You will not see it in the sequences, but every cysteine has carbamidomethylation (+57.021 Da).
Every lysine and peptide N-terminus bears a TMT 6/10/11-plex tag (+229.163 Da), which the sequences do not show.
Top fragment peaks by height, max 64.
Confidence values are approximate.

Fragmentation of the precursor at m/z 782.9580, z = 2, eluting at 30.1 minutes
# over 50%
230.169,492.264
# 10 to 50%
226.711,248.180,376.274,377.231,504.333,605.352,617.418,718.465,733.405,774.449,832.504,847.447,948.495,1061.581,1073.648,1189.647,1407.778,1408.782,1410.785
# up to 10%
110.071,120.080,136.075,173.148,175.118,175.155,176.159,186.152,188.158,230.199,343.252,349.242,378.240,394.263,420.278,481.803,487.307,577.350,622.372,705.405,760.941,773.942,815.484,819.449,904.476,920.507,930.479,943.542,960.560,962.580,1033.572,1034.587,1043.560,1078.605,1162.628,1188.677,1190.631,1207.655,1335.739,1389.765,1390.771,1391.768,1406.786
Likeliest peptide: FDLQNTLQK
ID confidence: 0.99
Elemental formula: C65[13C]8H119N15[15N]2O20
Calculated mass: 1563.9026 Da
Mass error: -0.8 ppm
Explained intensity: 66%
Cleavages seen: 8 of 8
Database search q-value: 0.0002
Measured neutral mass: 1563.901 Da
Order taken from the database: none
Peaks accounted for:
ion	m/z
immonium F	120.080
whole tag	230.169
a1	349.242
y1	376.274
y2-NH3	487.307
b2	492.264
y2	504.333
a3	577.350
b3	605.352
y3	617.418
a4	705.405
y4	718.465
b4	733.405
precursor-H2O²⁺	773.942
precursor-NH3²⁺	774.449
y5-NH3	815.484
a5	819.449
y5	832.504
b5	847.447
a6	920.507
b6-H2O	930.479
y6-NH3	943.542
b6	948.495
y6	960.560
a7	1033.572
a7 isotope	1034.587
b7-H2O	1043.560
b7	1061.581
y7	1073.648
y8	1188.677
b8	1189.647
b8 isotope	1190.631

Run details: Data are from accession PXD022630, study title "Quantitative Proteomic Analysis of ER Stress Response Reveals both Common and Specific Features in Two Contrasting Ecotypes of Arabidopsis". Source species: Arabidopsis thaliana. Experimental condition: material: whole seedlings. Protease for the digest: trypsin. Acquired on Q Exactive with HCD.